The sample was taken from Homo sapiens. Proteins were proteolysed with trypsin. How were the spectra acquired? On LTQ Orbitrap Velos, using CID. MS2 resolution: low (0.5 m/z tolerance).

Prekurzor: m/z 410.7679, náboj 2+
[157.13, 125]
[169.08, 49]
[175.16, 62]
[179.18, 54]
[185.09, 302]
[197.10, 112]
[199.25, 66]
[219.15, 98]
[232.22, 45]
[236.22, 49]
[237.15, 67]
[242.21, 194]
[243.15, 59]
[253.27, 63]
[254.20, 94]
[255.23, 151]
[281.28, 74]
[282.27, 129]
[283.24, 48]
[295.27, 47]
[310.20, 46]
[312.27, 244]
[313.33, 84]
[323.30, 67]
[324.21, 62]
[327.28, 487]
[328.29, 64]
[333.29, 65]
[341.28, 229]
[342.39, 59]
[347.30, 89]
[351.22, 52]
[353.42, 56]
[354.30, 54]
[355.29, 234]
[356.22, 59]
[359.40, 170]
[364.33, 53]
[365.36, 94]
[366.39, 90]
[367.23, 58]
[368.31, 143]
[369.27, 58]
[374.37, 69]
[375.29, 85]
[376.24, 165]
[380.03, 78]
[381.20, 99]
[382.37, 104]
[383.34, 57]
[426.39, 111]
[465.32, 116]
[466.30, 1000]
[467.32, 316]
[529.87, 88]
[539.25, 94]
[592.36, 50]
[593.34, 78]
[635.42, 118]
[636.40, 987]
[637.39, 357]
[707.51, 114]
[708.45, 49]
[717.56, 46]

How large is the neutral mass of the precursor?
819.521 Da, i.e. (m/z − 1.00728) × 2.

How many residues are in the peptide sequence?
Its length is 8 residues.

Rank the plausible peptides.
LAGLALPR[Label:13C(6)15N(4)]
Match probability: 0.99

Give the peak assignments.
[(466.30, "y4+"), (636.40, "y6+"), (637.39, "y6+ iso1"), (467.32, "y4+ iso1"), (185.09, "y1+ or b2+"), (355.29, "b4+"), (242.21, "b3+"), (282.27, "y2+"), (157.13, "a2+"), (707.51, "y7+"), (426.39, "b5+"), (539.25, "b6+"), (356.22, "b4+ iso1"), (708.45, "y7+ iso1")]

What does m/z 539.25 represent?
m/z 539.25 is labelled b6+, which refers to the first 6 residues (LAGLAL), charge 1+.